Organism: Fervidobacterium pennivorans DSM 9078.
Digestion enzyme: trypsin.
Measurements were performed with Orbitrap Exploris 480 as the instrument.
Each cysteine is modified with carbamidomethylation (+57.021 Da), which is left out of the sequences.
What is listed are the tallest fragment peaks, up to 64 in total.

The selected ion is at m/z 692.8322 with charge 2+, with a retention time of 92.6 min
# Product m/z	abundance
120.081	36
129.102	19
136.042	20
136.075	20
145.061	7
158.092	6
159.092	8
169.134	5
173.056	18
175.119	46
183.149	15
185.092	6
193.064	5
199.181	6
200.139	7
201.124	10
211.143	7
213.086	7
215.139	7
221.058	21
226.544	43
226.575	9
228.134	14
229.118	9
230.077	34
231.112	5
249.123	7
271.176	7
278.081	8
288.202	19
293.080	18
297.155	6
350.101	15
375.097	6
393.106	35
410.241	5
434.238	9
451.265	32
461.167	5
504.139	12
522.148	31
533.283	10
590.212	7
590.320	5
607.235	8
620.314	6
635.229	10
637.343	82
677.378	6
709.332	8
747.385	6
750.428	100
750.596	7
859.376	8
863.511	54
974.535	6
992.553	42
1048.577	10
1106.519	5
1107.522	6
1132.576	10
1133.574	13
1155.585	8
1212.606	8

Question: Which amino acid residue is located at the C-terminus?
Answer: Residue: arginine (R).

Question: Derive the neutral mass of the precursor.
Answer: The neutral mass is 1383.650 Da, from (m/z − 1.00728) × 2.

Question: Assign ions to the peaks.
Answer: y1 = 175.12, y2 = 288.20, y3 = 451.27, y4 = 637.34, y5 = 750.43, y6 = 863.51, y7 = 992.55, y8 = 1155.59, y9 = 1212.61, b2 = 173.06, b3 = 230.08, b4 = 393.11, b5 = 522.15, b6 = 635.23, y1-NH3 = 158.09, y2-NH3 = 271.18, y3-NH3 = 434.24, y4-NH3 = 620.31, y7-H2O = 974.54, b4-H2O = 375.10, b5-H2O = 504.14, a2 = 145.06, a6 = 607.24, int. GM(diox)-CO = 193.06, int. GM(diox) = 221.06, int. GGM(diox) = 278.08, int. M(diox)E = 293.08, int. GM(diox)E = 350.10, imm. Y = 136.08, imm. W = 159.09

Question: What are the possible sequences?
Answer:
#1 DGGM(diox)EIIWYLR, highly likely

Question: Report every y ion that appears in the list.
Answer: y1, y2, y3, y4, y5, y6, y7, y8 and y9.

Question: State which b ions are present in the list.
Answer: b2, b3, b4, b5 and b6.

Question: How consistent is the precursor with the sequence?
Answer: The computed m/z is 692.8319; the error is therefore +0.4 ppm.

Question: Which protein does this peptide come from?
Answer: ABC-type dipeptide transport system, periplasmic component (Ferpe_1837, H9UEE5), residues 95 to 105.